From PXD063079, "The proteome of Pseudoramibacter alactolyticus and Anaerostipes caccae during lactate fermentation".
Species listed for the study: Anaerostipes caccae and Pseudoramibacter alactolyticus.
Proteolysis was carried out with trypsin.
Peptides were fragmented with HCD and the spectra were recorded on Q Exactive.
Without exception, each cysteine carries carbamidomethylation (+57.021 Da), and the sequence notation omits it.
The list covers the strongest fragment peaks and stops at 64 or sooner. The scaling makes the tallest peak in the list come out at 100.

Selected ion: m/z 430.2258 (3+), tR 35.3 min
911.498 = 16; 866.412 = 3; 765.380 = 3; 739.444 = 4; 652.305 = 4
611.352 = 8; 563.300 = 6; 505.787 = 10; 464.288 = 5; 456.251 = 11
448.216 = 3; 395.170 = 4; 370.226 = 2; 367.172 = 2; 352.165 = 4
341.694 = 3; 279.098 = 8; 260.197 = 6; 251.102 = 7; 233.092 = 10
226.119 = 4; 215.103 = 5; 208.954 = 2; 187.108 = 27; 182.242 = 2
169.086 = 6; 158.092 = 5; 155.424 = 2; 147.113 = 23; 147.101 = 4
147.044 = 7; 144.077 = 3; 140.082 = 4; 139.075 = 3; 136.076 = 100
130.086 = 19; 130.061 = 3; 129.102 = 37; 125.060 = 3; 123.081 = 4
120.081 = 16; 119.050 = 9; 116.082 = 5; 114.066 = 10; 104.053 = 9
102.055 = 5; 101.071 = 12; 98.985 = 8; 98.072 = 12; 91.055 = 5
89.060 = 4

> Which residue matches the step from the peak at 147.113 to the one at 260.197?
The residue matching the gap of 113.084 is leucine or isoleucine (L/I), residue mass 113.084.

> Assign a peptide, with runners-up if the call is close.
YDVGDKFGFIK
Match probability: 99%
Alternatives: none in contention

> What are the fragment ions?
147.113: y1; 260.197: y2; 464.288: y4; 611.352: y5; 739.444: y6; 370.226: y6(2+); 911.498: y8; 456.251: y8(2+); 505.787: y9(2+); 563.300: y10(2+); 279.098: b2; 129.102: y1-18; 130.086: y1-17; 251.102: a2; 187.108: internal DV-28; 215.103: internal DV; 352.165: internal FGF; 448.216: internal GDKF; 120.081: imm. F; 136.076: imm. Y

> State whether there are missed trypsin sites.
It contains 1, located after K6.

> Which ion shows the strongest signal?
Ion imm. Y is the peak at m/z 136.076: the immonium ion of tyrosine.